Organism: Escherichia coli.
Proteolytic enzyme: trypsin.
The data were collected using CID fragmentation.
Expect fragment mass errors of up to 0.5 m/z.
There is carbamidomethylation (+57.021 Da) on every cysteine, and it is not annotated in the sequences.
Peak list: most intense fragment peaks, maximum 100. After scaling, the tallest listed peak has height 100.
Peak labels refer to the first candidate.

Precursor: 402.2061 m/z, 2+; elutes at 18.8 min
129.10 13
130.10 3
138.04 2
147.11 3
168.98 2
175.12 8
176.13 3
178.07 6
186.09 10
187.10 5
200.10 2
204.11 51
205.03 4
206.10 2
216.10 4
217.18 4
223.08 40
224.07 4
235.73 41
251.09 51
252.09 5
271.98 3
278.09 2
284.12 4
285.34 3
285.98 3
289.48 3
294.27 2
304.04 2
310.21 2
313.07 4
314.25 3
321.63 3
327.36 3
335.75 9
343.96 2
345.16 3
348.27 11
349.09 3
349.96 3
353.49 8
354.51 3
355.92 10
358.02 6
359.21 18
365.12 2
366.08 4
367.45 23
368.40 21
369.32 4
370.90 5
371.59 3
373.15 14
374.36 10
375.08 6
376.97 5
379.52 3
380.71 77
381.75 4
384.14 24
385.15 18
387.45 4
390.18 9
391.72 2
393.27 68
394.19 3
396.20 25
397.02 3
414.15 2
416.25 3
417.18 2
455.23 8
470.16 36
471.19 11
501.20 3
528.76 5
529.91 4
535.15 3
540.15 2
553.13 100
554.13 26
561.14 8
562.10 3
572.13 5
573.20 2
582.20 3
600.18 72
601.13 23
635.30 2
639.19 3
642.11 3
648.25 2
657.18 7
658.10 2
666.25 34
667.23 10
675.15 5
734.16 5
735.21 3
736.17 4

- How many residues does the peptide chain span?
  Its length is 7 residues.

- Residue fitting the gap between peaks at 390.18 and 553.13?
  Subtraction gives 162.95, which matches the residue mass of tyrosine (Y) (163.06).

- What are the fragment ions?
  147.11 = y1 +K, 204.11 = y2 +G, 390.18 = y4 +GE, 553.13 = y5 +Y, 666.25 = y6 +I, 251.09 = b2 +HI, 414.15 = b3 +Y, 471.19 = b4 +G, 600.18 = b5 +E, 657.18 = b6 +G, 129.10 = y1-H2O, 186.09 = y2-H2O, 373.15 = y4-NH3, 535.15 = y5-H2O, 648.25 = y6-H2O, 396.20 = b3-H2O, 582.20 = b5-H2O, 639.19 = b6-H2O, 223.08 = a2, 393.27 = prec-H2O 2+, 397.02 = b3-H2O iso1, 554.13 = y5 iso1, 601.13 = b5 iso1, 658.10 = b6 iso1, 667.23 = y6 iso1

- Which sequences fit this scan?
  HIYGEGK
Probability correct: 0.99

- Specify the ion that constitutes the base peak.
  The signal at m/z 553.13 is annotated y5: the last 5 residues (YGEGK), charge 1+.

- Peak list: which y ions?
  y1, y2, y4, y5 and y6.

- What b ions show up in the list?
  b2, b3, b4, b5 and b6.

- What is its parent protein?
  Putative lipopolysaccharide heptosyltransferase 4 (waaU, P27242), residues 178 to 184.